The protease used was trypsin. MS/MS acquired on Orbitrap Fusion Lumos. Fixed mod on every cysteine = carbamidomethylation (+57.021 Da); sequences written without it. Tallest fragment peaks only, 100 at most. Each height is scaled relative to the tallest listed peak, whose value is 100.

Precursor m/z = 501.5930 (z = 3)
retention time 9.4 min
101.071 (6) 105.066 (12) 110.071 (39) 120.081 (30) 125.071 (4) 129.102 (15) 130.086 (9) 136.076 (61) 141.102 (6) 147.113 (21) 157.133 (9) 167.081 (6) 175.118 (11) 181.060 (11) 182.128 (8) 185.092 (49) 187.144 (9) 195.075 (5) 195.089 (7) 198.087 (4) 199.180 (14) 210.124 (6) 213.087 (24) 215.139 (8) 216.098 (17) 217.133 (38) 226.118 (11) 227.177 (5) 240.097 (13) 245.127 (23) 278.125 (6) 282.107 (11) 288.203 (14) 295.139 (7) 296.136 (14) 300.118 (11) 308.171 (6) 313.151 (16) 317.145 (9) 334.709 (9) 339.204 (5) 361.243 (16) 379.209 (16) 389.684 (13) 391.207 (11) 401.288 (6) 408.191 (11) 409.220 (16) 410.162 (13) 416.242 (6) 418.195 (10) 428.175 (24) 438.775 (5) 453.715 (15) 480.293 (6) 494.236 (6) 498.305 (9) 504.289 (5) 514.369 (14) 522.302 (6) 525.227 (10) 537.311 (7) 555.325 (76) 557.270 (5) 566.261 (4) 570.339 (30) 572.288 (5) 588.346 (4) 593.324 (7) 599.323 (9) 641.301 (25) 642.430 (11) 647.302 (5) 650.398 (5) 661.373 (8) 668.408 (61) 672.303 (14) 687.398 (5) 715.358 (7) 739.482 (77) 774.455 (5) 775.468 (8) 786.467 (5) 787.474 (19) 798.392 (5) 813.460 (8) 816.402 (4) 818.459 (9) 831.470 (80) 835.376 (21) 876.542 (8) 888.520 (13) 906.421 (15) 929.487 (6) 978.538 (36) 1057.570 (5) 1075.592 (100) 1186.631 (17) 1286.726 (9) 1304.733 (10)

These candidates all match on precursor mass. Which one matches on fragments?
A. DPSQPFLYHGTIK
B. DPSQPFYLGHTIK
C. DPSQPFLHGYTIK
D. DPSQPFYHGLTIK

Best fit: B
Ion matches (b and y): 12 for A, 16 for B, 11 for C and 14 for D.

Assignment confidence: 0.99
Peak labels:
* 101.071 = imm(Q)
* 110.071 = imm(H)
* 120.081 = imm(F)
* 129.102 = y1-H2O
* 130.086 = y1-NH3
* 136.076 = imm(Y)
* 147.113 = y1
* 185.092 = a2
* 187.144 = int TI-CO
* 195.075 = b2-H2O
* 195.089 = int GH
* 198.087 = int SQ-H2O
* 213.087 = b2
* 215.139 = int TI
* 216.098 = int SQ
* 217.133 = int PF-CO
* 226.118 = int QP
* 245.127 = int PF
* 278.125 = int GHT-H2O
* 282.107 = b3-H2O
* 295.139 = int PSQ-H2O
* 296.136 = int GHT
* 300.118 = b3
* 308.171 = int LGH
* 313.151 = int PSQ
* 334.709 = y6^2
* 361.243 = y3
* 408.191 = int PFY
* 409.220 = int LGHT
* 410.162 = b4-H2O
* 416.242 = y7^2
* 428.175 = b4
* 480.293 = y4-H2O
* 498.305 = y4
* 525.227 = b5
* 537.311 = y5-H2O
* 555.325 = y5
* 557.270 = int PSQPF
* 593.324 = y10-H2O^2
* 650.398 = y6-H2O
* 668.408 = y6
* 672.303 = b6
* 715.358 = int PFYLGH
* 813.460 = y7-H2O
* 831.470 = y7
* 835.376 = b7
* 978.538 = y8
* 1057.570 = y9-H2O
* 1075.592 = y9
* 1186.631 = y10-NH3